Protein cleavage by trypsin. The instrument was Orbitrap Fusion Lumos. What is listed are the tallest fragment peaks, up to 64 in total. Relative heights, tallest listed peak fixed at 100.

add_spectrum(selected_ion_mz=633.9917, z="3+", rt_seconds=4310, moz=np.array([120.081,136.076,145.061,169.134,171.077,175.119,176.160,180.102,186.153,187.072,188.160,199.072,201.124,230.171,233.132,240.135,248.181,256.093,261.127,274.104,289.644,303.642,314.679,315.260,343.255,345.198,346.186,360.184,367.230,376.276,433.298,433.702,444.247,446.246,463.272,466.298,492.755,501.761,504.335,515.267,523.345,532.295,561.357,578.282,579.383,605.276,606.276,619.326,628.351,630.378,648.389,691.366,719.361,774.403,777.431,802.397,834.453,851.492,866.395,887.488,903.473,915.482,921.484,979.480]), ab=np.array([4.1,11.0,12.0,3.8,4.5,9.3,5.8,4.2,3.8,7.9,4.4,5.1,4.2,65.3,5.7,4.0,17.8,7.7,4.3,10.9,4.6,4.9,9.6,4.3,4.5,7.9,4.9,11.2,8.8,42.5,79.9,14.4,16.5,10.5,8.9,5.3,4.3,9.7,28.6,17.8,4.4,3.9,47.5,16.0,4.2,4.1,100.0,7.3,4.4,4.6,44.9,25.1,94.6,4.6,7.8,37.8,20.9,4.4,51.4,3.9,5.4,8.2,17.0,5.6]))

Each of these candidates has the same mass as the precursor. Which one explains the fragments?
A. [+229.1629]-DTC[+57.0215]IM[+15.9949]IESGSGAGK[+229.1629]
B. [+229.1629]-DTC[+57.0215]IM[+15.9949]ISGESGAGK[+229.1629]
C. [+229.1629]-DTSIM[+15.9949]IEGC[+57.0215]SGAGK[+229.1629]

Answer: B

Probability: 0.99
Peak annotations:
| m/z | ion |
|---|---|
| 376.276 | y1 |
| 433.298 | y2 |
| 504.335 | y3 |
| 561.357 | y4 |
| 648.389 | y5 |
| 777.431 | y6 |
| 834.453 | y7 |
| 921.484 | y8 |
| 345.198 | b1 |
| 446.246 | b2 |
| 606.276 | b3 |
| 719.361 | b4 |
| 866.395 | b5 |
| 979.480 | b6 |
| 630.378 | y5-18 |
| 903.473 | y8-18 |
| 802.397 | b5-64 |
| 915.482 | b6-64 |
| 578.282 | a3 |
| 691.366 | a4 |
| 145.061 | internal SG |
| 187.072 | internal GE |
| 201.124 | internal IS |
| 233.132 | internal IM[+15.9949]-28 |
| 256.093 | internal SGE-18 |
| 261.127 | internal IM[+15.9949] |
| 274.104 | internal SGE |
| 230.171 | cleaved tag |